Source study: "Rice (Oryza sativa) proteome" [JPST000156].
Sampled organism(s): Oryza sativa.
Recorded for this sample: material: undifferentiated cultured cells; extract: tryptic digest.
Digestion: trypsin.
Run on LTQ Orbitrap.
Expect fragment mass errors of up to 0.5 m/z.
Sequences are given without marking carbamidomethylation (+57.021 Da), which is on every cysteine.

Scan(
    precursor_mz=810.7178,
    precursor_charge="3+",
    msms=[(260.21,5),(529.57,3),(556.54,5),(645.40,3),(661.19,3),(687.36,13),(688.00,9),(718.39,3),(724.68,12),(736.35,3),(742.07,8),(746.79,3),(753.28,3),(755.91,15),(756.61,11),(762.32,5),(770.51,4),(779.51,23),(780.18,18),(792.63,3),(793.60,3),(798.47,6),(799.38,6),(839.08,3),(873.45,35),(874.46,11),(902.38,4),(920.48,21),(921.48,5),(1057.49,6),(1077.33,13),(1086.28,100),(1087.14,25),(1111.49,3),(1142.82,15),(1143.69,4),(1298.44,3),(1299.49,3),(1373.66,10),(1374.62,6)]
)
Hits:
* MIRDEIDTHFDHPSPTYDLK	good
Error: -0.2 ppm; Intensity explained: 73%; Bonds covered: 8 of 19; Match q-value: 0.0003; From protein: Phytanoyl-CoA dioxygenase 1 (Os03g0708100, Q10E49); Location: 197-216; Taxon: Oryza sativa
Peak annotations:
m/z 260.21: y2
m/z 736.35: y6
m/z 920.48: y8
m/z 1057.49: y9
m/z 779.51: y13^2+
m/z 645.40: b5
m/z 873.45: b7
m/z 1111.49: b9
m/z 1373.66: b11
m/z 687.36: b11^2+
m/z 755.91: b12^2+
m/z 1086.28: b18^2+
m/z 724.68: b18^3+
m/z 1142.82: b19^2+
m/z 718.39: y6-H2O
m/z 902.38: y8-H2O
m/z 770.51: y13-H2O^2+
m/z 746.79: b12-H2O^2+
m/z 839.08: b14-H2O^2+
m/z 1077.33: b18-H2O^2+ or b18-NH3^2+
m/z 874.46: b7 isotope
m/z 921.48: y8 isotope
m/z 1374.62: b11 isotope